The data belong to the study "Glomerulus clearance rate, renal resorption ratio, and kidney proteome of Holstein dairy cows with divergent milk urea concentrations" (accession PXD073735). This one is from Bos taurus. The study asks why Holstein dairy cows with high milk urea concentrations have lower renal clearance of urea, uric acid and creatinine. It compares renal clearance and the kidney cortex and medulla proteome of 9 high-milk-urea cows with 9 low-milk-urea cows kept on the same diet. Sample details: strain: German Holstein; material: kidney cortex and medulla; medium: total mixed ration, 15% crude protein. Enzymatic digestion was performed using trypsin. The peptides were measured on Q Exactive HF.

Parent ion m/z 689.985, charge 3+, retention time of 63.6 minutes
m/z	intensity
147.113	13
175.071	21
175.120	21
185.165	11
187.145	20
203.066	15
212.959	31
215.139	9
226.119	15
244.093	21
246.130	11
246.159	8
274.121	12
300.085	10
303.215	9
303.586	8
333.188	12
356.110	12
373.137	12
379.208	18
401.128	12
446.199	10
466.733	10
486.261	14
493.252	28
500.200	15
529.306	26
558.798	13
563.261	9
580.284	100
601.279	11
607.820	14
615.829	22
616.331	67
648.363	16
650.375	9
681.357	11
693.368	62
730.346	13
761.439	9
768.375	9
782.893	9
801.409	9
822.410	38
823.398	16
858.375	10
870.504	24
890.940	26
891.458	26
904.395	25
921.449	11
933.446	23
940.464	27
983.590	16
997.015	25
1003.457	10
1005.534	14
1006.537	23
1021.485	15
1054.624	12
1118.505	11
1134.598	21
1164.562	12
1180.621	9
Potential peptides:
1. DSDTVKEEVDQELSNGFR: very high, 99%
PTMs: none; Explained intensity: 37%; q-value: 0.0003; Residues whose order the peaks leave open: D1-S2, D3-E8, D10-Q11, G16-F17
Marked peaks: 175.071 is a2; 175.120 is y1; 203.066 is b2; 300.085 is b3-H2O; 373.137 is DQE internal; 379.208 is y3; 401.128 is b4-H2O; 466.733 is y8-H2O^2+; 493.252 is y4; 500.200 is b5-H2O; 563.261 is y5-NH3; 580.284 is y5; 693.368 is y6; 822.410 is y7; 904.395 is b8; 933.446 is y16^2+; 1003.457 is b9; 1164.562 is y10